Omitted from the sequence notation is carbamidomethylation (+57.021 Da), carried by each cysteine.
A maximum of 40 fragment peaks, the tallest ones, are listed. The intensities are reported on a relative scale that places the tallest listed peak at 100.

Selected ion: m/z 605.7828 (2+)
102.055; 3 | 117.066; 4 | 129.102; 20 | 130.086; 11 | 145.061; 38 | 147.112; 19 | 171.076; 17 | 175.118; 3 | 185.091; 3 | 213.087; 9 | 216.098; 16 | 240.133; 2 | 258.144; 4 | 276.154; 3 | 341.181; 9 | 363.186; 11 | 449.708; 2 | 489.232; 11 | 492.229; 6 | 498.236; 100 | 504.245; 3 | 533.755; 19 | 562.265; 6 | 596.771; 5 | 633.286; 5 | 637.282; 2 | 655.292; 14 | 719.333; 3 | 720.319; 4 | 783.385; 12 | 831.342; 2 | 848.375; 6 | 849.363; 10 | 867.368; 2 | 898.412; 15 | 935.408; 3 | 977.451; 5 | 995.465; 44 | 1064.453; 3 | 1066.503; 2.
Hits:
1) SGAPDKYESEK [0.99]
Precursor error: -0.2 ppm; Explained intensity: 93%; Bond coverage: 10 of 10; Observed mass: 1209.551 Da; Stretches of unproven order: none
Peaks accounted for:
147.112 y1
276.154 y2
363.186 y3
492.229 y4
655.292 y5
783.385 y6
898.412 y7
449.708 y7 2+
995.465 y8
498.236 y8 2+
1066.503 y9
533.755 y9 2+
562.265 y10 2+
145.061 b2
216.098 b3
719.333 b7
848.375 b8
935.408 b9
1064.453 b10
129.102 y1-H2O
130.086 y1-NH3
258.144 y2-H2O
637.282 y5-H2O
977.451 y8-H2O
489.232 y8-H2O 2+
831.342 b8-NH3
117.066 a2
596.771 parent-H2O 2+
185.091 int(PD-CO)
213.087 int(PD)
341.181 int(PDK)
504.245 int(PDKY)
633.286 int(PDKYE)
720.319 int(PDKYES)
102.055 immonium E

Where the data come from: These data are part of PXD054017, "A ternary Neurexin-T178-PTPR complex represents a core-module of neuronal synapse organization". Species listed for the study: Mus musculus and Rattus norvegicus. Experimental condition: material: brain membrane fraction; treatment: none (input membranes); method: Q Exactive HF-X, HCD top25. Proteolytic enzyme: trypsin. The spectra were recorded with HCD fragmentation.